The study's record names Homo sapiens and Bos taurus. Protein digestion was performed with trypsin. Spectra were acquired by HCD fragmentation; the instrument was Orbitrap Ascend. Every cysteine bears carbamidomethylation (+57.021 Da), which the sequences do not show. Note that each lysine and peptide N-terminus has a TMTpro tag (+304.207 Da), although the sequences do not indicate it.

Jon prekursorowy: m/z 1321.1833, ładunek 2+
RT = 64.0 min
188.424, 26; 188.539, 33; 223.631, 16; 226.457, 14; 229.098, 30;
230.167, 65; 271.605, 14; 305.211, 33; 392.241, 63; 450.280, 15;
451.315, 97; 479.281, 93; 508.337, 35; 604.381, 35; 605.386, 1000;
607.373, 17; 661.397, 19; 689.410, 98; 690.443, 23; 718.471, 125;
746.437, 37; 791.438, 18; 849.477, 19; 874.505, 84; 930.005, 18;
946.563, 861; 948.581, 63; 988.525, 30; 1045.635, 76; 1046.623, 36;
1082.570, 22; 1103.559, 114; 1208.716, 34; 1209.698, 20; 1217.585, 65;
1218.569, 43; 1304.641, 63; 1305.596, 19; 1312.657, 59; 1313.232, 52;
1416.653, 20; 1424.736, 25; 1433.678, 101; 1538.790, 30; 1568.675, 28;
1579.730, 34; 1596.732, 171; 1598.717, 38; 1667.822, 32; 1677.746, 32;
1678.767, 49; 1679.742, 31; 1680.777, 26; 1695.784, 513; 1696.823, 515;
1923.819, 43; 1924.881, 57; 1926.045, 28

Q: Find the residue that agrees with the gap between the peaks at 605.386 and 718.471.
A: The observed gap, 113.085, agrees with the residue mass of leucine or isoleucine (L/I), 113.084.

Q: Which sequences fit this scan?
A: SSPLGQNDNSEYVPMLPGK
Est. probability: 99%

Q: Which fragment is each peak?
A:
451.315 → y1
508.337 → y2
605.386 → y3
718.471 → y4
946.563 → y6
1045.635 → y7
1208.716 → y8
1538.790 → y11
392.241 → b1
479.281 → b2
689.410 → b4
746.437 → b5
874.505 → b6
988.525 → b7
1103.559 → b8
1217.585 → b9
1304.641 → b10
1433.678 → b11
1596.732 → b12
1695.784 → b13
1416.653 → b11-NH3
1579.730 → b12-NH3
1678.767 → b13-NH3
1312.657 → precursor-NH3^2
229.098 → internal PM
305.211 → cleaved tag